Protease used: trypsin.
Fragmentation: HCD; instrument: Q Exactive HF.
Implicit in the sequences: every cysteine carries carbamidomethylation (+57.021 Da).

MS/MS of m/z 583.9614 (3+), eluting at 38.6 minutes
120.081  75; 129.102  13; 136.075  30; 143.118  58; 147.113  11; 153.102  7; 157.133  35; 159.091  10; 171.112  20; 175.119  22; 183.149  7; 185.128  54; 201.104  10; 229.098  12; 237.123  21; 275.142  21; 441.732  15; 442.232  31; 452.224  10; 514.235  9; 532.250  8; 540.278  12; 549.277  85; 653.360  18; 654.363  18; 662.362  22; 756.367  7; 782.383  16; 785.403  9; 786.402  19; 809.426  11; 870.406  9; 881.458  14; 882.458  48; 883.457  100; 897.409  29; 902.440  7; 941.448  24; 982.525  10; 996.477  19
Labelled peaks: 120.081 imm. F, 136.075 imm. Y, 175.119 y1, 275.142 y4(2+), 452.224 y3, 514.235 b4, 532.250 y4-NH3, 549.277 y4, 662.362 y5, 756.367 b6, 809.426 y6, 870.406 b7, 941.448 b8
Possible peptides:
1. TFHQLENAFLPYNR, 0.99
Molecular formula: C81H116N22O22; Precursor mass error: -0.6 ppm; Backbone bonds with an ion: 8 of 13; Neutral mass: 1748.862 Da